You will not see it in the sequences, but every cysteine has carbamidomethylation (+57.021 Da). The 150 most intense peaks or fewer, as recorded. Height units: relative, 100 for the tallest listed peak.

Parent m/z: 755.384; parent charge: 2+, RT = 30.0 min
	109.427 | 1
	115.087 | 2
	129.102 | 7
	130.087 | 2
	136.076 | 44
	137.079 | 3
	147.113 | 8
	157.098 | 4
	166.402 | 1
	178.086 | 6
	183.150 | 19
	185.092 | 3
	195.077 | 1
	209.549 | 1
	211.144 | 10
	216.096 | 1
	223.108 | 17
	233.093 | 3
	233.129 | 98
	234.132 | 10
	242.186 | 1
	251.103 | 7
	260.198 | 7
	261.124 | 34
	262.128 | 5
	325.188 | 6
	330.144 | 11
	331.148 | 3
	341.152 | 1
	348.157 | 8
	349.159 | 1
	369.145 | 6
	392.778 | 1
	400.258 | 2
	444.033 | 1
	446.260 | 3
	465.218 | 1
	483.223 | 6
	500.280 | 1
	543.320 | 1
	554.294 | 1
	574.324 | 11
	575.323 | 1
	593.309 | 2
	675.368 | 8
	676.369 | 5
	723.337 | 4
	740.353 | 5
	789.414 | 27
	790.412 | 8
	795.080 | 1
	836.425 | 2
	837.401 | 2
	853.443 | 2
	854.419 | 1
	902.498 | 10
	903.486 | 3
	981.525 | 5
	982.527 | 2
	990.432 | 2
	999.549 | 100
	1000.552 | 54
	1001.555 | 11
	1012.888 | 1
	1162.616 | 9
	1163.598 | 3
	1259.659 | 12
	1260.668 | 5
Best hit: YSPYPINTGAGELK (confident, 99%)
Modifications: none
Elemental formula: C69H104N16O22
Matched intensity: 89%
Bonds covered: 10 of 13
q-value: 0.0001
Measured neutral mass: 1508.753 Da
Peaks accounted for:
147.113 y1
260.198 y2
446.260 y4
574.324 y6
675.368 y7
789.414 y8
902.498 y9
999.549 y10
500.280 y10^2+
1162.616 y11
1259.659 y12
251.103 b2
348.157 b3
129.102 y1-H2O
130.087 y1-NH3
242.186 y2-H2O
233.093 b2-H2O
330.144 b3-H2O
223.108 a2
157.098 int SP-CO
183.150 int PI-CO
185.092 int SP
211.144 int PI
216.096 int NT
233.129 int PY-CO
261.124 int PY
325.188 int PIN
554.294 int PINTGA
136.076 immonium Y
137.079 immonium Y iso1
234.132 int PY-CO iso1
262.128 int PY iso1
331.148 b3-H2O iso1
349.159 b3 iso1
575.323 y6 iso1
676.369 y7 iso1
790.412 y8 iso1
1000.552 y10 iso1
1001.555 y10 iso2
1260.668 y12 iso1

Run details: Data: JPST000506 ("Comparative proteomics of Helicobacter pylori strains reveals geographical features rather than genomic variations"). Sample details: organism: Helicobacter pylori. Protein cleavage by trypsin.